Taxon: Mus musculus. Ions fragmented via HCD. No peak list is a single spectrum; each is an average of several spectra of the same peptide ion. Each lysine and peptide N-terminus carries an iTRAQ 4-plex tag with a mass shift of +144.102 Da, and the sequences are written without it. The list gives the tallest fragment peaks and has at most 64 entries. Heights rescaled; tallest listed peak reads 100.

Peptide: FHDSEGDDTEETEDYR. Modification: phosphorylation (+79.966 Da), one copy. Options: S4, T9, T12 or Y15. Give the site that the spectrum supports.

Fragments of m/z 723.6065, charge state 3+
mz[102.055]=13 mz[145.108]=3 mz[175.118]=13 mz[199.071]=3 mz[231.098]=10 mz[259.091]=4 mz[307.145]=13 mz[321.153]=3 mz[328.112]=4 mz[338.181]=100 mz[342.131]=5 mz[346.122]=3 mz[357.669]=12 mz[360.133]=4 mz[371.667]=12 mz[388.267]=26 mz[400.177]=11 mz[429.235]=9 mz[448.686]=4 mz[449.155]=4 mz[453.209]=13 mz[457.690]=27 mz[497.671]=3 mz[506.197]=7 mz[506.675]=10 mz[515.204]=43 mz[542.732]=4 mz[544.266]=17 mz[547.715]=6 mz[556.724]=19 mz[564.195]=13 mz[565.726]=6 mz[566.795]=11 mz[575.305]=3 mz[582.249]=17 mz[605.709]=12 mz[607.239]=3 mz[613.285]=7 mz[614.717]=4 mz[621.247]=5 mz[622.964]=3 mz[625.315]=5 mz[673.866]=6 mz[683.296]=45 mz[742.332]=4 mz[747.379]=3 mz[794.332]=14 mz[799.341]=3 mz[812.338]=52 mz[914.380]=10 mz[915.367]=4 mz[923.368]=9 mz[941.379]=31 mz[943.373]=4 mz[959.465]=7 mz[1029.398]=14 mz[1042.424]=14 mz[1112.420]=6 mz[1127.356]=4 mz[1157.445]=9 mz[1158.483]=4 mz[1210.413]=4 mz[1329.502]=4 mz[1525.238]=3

With the modification at S4, the peptide reads FHDS(ph)EGDDTEETEDYR. The fragment evidence, b7^2 at 506.675, b8^2 at 564.195 and y8 at 1042.424, agrees with S4 but not with T9. Take y5 at 683.296, y6 at 812.338 and y7 at 941.379: this evidence fits S4 and not T12. Compatible with y2 at 338.181, y5 at 683.296 and y6 at 812.338: S4. Not compatible: Y15.

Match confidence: 0.99
Annotated peaks: [(102.055, "E immonium"), (145.108, "tag ion"), (175.118, "y1"), (231.098, "int. TE"), (259.091, "int. EE"), (307.145, "b4-H3PO4^2"), (321.153, "y2-NH3"), (328.112, "int. DTE-H2O"), (338.181, "y2"), (342.131, "int. TEE-H2O"), (346.122, "int. DTE"), (360.133, "int. TEE"), (371.667, "b5-H3PO4^2"), (400.177, "b6-H3PO4^2"), (429.235, "b2"), (449.155, "b6^2"), (453.209, "y3"), (457.690, "b7-H3PO4^2"), (497.671, "b7-H2O^2"), (506.675, "b7^2"), (515.204, "b8-H3PO4^2"), (544.266, "b3"), (564.195, "b8^2"), (565.726, "b9-H3PO4^2"), (582.249, "y4"), (605.709, "b9-H2O^2"), (613.285, "b4-H3PO4"), (614.717, "b9^2"), (683.296, "y5"), (742.332, "b5-H3PO4"), (794.332, "y6-H2O"), (799.341, "b6-H3PO4"), (812.338, "y6"), (914.380, "b7-H3PO4"), (915.367, "b7-H3PO4+i"), (923.368, "y7-H2O"), (941.379, "y7"), (1029.398, "b8-H3PO4"), (1042.424, "y8"), (1127.356, "b8"), (1157.445, "y9"), (1210.413, "b9-H2O"), (1329.502, "y11")]